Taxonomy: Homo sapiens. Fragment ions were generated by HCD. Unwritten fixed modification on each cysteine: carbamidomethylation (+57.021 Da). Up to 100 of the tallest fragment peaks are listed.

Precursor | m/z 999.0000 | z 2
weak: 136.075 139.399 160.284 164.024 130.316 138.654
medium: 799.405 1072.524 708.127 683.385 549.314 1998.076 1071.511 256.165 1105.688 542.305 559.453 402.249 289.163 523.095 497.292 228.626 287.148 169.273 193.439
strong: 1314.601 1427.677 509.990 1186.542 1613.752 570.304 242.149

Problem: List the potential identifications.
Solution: {"AAIQWLQDNSASYFLNR": "99%"}

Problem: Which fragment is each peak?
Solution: 1314.601 y(11) | 1427.677 y(12) | 1186.542 y(10) | 1613.752 y(13) | 570.304 b(5) | 242.149 int. IQ | 799.405 y(6) | 1072.524 y(9) M+1 | 683.385 b(6) | 549.314 y(4) | 1071.511 y(9) | 256.165 b(3) | 542.305 a(5) | 402.249 y(3) | 289.163 y(2) | 136.075 immonium Y

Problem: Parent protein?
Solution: RWD domain-containing protein 2A (RWDD2A, Q9UIY3), residues 122 to 138.

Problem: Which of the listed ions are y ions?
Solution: y2, y3, y4, y6, y9, y10, y11, y12 and y13.

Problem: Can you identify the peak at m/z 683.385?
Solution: Identity of m/z 683.385: b(6) - the first 6 residues (AAIQWL), charge 1+.

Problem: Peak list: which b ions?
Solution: b3, b5 and b6.